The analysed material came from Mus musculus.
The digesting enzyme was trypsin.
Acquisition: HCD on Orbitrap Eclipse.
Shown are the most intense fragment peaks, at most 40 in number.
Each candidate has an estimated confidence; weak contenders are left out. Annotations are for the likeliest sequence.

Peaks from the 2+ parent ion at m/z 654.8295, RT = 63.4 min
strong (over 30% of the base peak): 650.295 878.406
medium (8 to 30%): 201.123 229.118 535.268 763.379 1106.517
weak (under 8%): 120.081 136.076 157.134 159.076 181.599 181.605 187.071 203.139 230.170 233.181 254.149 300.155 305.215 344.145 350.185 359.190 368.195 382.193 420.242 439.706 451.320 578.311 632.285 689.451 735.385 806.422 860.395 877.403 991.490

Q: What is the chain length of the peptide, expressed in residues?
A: 9 residues.

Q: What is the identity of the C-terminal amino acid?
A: Leucine or isoleucine (L/I)

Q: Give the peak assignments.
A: 159.076 int DA-CO | 187.071 int DA | 201.123 int DI-CO | 203.139 y2 | 229.118 int DI | 300.155 y3-H2O | 305.215 whole tag | 344.145 int DDI | 420.242 b1 | 535.268 b2 | 632.285 b3-H2O | 650.295 b3 | 735.385 a4 | 763.379 b4 | 860.395 b5-H2O | 878.406 b5 | 991.490 b6 | 1106.517 b7

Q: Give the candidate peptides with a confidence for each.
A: [TMTpro]-DDDIDIDAI, 0.99

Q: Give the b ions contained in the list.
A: b1, b2, b3, b4, b5, b6 and b7.

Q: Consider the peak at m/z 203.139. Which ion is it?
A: m/z 203.139: y2, the last 2 residues (AI), charge 1+.

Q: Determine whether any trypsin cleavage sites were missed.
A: No site was missed.

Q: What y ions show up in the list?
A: y2.